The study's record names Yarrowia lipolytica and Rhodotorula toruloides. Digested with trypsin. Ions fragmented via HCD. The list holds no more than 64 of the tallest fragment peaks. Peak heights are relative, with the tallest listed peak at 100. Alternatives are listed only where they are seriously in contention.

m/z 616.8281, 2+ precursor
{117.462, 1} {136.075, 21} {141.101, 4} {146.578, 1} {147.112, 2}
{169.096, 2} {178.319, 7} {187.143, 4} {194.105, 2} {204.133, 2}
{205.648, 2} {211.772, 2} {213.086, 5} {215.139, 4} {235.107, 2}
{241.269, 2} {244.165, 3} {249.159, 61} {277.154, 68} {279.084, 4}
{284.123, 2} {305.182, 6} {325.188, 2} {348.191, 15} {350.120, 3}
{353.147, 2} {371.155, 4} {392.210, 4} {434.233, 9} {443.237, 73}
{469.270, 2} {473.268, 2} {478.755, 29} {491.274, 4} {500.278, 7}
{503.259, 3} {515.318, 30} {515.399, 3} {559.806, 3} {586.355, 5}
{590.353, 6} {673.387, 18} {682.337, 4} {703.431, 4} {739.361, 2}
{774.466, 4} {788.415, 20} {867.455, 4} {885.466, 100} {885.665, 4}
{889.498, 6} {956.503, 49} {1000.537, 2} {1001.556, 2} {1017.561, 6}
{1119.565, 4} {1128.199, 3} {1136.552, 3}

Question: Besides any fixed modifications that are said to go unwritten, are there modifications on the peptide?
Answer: No reportable modification.

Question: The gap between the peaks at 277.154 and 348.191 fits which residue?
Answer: The residue mass of alanine (A) is 71.037, which matches the gap of 71.037.

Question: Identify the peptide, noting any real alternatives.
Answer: LYAPDSAPITGK (0.99)

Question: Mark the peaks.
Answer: 147.112 y1 | 204.133 y2 | 305.182 y3 | 515.318 y5 | 586.355 y6 | 673.387 y7 | 788.415 y8 | 885.466 y9 | 443.237 y9(2+) | 956.503 y10 | 478.755 y10(2+) | 1119.565 y11 | 277.154 b2 | 348.191 b3 | 867.455 y9-H2O | 434.233 y9-H2O(2+) | 249.159 a2 | 141.101 int(AP-CO) | 169.096 int(AP) | 187.143 int(IT-CO) | 213.086 int(PD) | 215.139 int(IT) | 235.107 int(YA) | 284.123 int(APD) | 371.155 int(APDS) | 136.075 Y immonium